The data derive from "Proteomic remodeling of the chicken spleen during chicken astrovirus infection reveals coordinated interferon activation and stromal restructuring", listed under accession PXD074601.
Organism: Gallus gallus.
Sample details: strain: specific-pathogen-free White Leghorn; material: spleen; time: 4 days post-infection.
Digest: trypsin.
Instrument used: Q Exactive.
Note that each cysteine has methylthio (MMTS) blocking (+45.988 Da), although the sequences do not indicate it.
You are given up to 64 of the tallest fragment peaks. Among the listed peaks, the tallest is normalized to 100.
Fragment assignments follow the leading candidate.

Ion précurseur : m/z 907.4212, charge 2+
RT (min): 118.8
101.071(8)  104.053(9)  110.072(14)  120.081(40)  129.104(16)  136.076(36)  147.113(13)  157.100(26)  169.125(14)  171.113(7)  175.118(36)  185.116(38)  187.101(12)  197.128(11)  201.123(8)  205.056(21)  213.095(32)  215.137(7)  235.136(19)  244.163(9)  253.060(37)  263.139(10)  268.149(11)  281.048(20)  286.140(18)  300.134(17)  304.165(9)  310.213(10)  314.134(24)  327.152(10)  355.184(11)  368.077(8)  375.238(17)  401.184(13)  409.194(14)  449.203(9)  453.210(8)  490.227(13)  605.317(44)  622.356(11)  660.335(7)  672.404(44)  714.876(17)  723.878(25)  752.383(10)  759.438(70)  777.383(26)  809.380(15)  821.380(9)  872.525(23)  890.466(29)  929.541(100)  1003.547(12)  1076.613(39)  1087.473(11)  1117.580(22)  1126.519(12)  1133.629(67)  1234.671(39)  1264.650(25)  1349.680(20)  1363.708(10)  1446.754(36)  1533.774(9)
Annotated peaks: 175.118: y1 +R | 375.238: y3 +SL | 672.404: y6 +PTV | 759.438: y7 +S | 872.525: y8 +L | 929.541: y9 +G | 1076.613: y10 +F | 1133.629: y11 +G | 1234.671: y12 +T | 1349.680: y13 +D | 1446.754: y14 +P | 723.878: y14(2+) | 1533.774: y15 +S | 281.048: b2 +CM | 368.077: b3 +S | 714.876: y14-H2O(2+) | 171.113: internal GL | 201.123: internal LS | 286.140: internal SPT | 314.134: internal PDT | 104.053: immonium M | 120.081: immonium F
ID: CMSPDTGFGLSPTVSLR - high, 99%
Molecular formula: C76H124N20O25S3
Theoretical neutral mass: 1812.8209 Da
Error: +3.8 ppm
Order not shown by the fragments: C1-M2, P12-V14, S15-L16